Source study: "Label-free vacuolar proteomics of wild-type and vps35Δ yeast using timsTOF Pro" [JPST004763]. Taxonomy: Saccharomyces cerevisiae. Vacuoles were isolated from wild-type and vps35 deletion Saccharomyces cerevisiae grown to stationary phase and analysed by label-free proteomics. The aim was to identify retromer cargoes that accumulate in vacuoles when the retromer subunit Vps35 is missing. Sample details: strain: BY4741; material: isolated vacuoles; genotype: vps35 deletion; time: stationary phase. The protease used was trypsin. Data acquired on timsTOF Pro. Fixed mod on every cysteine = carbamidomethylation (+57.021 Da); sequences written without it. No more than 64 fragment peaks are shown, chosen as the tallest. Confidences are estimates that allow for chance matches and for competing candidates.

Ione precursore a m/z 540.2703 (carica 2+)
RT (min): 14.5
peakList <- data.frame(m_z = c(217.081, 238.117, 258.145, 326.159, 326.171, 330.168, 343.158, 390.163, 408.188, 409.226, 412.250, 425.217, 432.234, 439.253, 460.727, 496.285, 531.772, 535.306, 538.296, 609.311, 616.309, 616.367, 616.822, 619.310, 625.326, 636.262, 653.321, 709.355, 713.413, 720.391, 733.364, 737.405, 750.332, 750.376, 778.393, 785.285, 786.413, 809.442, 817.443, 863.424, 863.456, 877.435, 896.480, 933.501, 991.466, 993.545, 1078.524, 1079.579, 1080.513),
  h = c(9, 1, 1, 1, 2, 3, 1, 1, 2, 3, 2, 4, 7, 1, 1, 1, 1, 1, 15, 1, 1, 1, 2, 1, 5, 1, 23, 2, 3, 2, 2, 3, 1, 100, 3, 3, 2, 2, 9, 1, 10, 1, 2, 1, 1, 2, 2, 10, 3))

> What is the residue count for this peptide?
The peptide has 9 residues.

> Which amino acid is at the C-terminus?
It is arginine (R).

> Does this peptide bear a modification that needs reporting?
The answer is no.

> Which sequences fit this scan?
SELPDIYSR
Reliability: high

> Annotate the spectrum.
750.376 y6 | 653.321 y5 | 538.296 y4 | 863.456 y7 | 217.081 b2 | 432.234 y7^2+ | 425.217 y3 | 330.168 b3 | 408.188 y3-NH3 | 326.171 int(LPD) | 733.364 y6-NH3 | 439.253 int(LPDI)

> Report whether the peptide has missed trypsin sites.
No.

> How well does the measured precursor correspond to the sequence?
Error in ppm: -3.2 (calculated m/z 540.2720).